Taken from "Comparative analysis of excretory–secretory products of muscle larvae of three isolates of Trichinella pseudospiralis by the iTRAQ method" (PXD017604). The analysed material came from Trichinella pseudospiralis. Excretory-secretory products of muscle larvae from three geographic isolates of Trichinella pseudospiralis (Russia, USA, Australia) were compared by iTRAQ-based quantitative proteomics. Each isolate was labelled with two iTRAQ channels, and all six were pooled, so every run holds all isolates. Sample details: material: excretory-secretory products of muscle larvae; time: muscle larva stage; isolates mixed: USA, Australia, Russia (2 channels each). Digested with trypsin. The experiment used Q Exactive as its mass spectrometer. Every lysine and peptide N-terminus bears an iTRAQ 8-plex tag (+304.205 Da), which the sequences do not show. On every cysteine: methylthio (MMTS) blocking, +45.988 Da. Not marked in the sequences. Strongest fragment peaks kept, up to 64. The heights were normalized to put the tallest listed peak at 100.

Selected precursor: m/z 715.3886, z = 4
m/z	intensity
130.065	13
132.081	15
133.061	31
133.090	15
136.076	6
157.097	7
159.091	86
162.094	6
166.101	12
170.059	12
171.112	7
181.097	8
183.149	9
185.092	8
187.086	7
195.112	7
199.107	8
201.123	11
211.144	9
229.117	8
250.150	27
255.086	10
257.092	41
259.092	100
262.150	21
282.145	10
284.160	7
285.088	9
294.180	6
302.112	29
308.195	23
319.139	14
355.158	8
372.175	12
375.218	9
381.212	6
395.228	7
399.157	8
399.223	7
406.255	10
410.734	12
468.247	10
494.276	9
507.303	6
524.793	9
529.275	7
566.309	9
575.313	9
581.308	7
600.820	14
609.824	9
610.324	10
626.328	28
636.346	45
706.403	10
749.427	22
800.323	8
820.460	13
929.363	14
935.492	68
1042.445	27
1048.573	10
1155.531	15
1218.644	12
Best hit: TTELADLTSLIDGSLPTISPPLWN
Est. probability: 90%
Could also be: nothing close
PTMs: only the fixed ones
Molecular formula: C122[13C]7H208N29[15N]O42
Error: -0.5 ppm
Bond coverage: 11 of 23
Neutral mass: 2857.525 Da
Order not fixed by the main ion series: T8-S19, P21-L22
Matched peaks:
Imm-W 159.091
b6 935.492
b3 636.346
y1 133.061
y2-NH3 302.112
y5 626.328
int PPL 308.195
b4 749.427
y2 319.139
b5 820.460
b9-H2O 1218.644
b7 1048.573
int SPP 282.145
b1 406.255
int PPLW 494.276
int LIDG 399.223
int ISPP 395.228
y4 529.275
b2 507.303